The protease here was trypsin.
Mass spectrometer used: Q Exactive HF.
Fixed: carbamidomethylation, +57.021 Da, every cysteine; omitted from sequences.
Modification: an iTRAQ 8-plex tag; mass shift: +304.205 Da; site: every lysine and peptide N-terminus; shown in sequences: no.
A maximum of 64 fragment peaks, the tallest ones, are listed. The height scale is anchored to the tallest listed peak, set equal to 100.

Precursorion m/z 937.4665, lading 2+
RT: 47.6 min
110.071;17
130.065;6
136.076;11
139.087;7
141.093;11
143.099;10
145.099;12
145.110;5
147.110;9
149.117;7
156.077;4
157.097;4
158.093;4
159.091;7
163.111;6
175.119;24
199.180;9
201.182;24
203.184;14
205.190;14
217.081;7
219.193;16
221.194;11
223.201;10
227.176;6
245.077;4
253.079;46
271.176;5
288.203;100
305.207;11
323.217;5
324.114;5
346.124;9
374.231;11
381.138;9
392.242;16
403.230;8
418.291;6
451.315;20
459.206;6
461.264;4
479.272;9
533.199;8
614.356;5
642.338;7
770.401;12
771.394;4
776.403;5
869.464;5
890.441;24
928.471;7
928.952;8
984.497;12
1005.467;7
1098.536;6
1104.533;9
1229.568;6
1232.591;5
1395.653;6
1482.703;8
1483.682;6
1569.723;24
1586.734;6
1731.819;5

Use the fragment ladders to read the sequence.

Charge 2+ and m/z 937.4665 put the neutral mass of the precursor at 1872.918 Da.

Reading the y ions from the C-terminus, with water plus a proton (19.018) as the start:
y1 175.119: +156.101 = R
y2 288.203: +113.084 = L/I
y3 403.230: +115.027 = D
y ion 776.403: +373.173 = an unresolved gap
y ion 890.441: +114.038 = N
y ion 1005.467: +115.026 = D
y ion 1104.533: +99.066 = V
y ion 1232.591: +128.058 = Q
y ion 1395.653: +163.062 = Y
y ion 1482.703: +87.050 = S
Step from the last y ion to MH+: 391.22 = S with the terminal +304.21

Reading from the N-terminal end, the b series starts at a proton (1.007):
b1 392.242: +391.235 = S with the terminal +304.21
b2 479.272: +87.030 = S
b3 642.338: +163.066 = Y
b4 770.401: +128.063 = Q
b5 869.464: +99.063 = V
b6 984.497: +115.033 = D
b7 1098.536: +114.039 = N
b8 1229.568: +131.032 = M
b ion 1586.734: +357.166 = an unresolved gap
Mass difference, last b ion to MH+ minus H2O: 269.18 = a gap consistent with L/I + R

b 1229.568 plus y 403.230 differs from the neutral mass plus two protons by 242.13 = a gap consistent with E + L/I

So far the sequence reads SSYQVDNM(242.13 Da)DLR, with masses in place of the unread parts. Any L could be I.

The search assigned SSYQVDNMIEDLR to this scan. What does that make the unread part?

242.13 = IE (calculated 242.127)
The peptide's calculated mass is 1872.919 Da.

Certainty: high
Peak labels: imm. Y 136.076 | y1-NH3 158.093 | y1 175.119 | ED-CO internal 217.081 | ED internal 245.077 | y2-NH3 271.176 | y2 288.203 | b1 392.242 | y3 403.230 | b2-H2O 461.264 | b2 479.272 | b3 642.338 | b4 770.401 | y6 776.403 | b5 869.464 | y7 890.441 | prec-H2O++ 928.471 | prec-NH3++ 928.952 | b6 984.497 | y8 1005.467 | b7 1098.536 | y9 1104.533 | b8 1229.568 | y10 1232.591 | y11 1395.653 | y12 1482.703 | b11-NH3 1569.723 | b11 1586.734